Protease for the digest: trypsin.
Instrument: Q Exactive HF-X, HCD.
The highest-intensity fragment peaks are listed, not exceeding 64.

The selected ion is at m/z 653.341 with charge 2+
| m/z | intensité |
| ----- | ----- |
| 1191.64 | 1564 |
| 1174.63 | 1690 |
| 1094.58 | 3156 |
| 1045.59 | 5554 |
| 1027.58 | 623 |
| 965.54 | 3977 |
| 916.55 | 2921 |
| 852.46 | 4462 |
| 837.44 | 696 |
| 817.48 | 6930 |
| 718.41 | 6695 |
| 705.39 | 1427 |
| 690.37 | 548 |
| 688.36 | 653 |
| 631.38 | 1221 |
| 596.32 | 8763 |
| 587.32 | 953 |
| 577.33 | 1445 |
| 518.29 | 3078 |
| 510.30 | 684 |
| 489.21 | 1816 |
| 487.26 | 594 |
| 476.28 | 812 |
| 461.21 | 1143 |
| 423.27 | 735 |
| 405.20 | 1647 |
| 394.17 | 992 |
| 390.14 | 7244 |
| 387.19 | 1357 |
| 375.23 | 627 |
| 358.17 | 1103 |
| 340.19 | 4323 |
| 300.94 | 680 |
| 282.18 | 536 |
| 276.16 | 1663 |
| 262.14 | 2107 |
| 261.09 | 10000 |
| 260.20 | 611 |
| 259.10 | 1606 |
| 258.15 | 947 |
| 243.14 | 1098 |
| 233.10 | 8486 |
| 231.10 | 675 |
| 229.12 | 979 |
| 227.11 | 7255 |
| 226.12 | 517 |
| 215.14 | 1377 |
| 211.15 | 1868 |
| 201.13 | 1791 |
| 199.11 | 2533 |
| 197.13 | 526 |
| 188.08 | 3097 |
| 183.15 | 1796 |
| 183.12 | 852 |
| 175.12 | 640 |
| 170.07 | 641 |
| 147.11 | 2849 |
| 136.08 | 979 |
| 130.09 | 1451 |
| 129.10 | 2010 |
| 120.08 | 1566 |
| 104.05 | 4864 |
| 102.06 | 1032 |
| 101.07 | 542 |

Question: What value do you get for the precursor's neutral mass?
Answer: In daltons, 1304.667, from (m/z − 1.00728) × 2.

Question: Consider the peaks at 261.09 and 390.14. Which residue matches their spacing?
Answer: Spacing 129.05 -> glutamate (E), residue mass 129.04.

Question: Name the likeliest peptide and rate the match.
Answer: MEEVVSILEEK
Reliability: 0.99

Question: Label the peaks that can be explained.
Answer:
| m/z | ion |
|---|---|
| 102.06 | imm(E) |
| 104.05 | imm(M) |
| 129.10 | y1-H2O |
| 130.09 | y1-NH3 |
| 147.11 | y1 |
| 183.12 | internal-SI-H2O |
| 201.13 | internal-SI |
| 215.14 | internal-LE-CO |
| 229.12 | internal-EV |
| 231.10 | internal-EE-CO |
| 233.10 | a2 |
| 243.14 | internal-LE |
| 258.15 | y2-H2O |
| 259.10 | internal-EE |
| 261.09 | b2 |
| 276.16 | y2 |
| 358.17 | internal-EEV |
| 387.19 | y3-H2O |
| 390.14 | b3 |
| 405.20 | y3 |
| 461.21 | a4 |
| 489.21 | b4 |
| 518.29 | y4 |
| 631.38 | y5 |
| 718.41 | y6 |
| 817.48 | y7 |
| 916.55 | y8 |
| 1027.58 | y9-H2O |
| 1045.59 | y9 |
| 1174.63 | y10 |

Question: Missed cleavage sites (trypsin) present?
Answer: Missed cleavages: none.